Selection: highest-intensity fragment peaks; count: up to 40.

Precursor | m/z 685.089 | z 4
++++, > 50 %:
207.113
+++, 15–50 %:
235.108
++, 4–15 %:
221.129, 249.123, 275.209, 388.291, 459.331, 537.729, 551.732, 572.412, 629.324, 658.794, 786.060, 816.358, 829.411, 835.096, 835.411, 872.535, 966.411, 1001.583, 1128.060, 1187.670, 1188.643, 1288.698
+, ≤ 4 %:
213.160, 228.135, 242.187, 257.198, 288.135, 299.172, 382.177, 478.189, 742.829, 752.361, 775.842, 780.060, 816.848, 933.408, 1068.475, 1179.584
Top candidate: SFFTDDDKQDHLTWEWNLAIKK (0.99)
Elemental formula: C126H181N31O38; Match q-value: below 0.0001; From protein: Rho GDP-dissociation inhibitor 2 (Arhgdib, Q61599); Protein positions: 175-196; Observed mass: 2736.327 Da; Stretches of unproven order: S1-F2, D5-L12, W16-N17
Assignments: 207.113 [a2], 221.129 [internal FT-28], 228.135 [internal NL], 235.108 [b2], 242.187 [internal IK], 249.123 [internal FT], 257.198 [y2-18], 275.209 [y2], 288.135 [internal TW], 299.172 [internal NLA], 382.177 [b3], 388.291 [y3], 459.331 [y4], 572.412 [y5], 775.842 [b13^2], 786.060 [y19^3], 835.096 [y20^3], 872.535 [y7], 933.408 [b15^2], 1001.583 [y8], 1128.060 [y18^2], 1187.670 [y9], 1288.698 [y10]

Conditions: Sample from Mus musculus. The enzyme used for digestion was trypsin. Mass spectrometer: Orbitrap Exploris 480. Fragmentation method: HCD.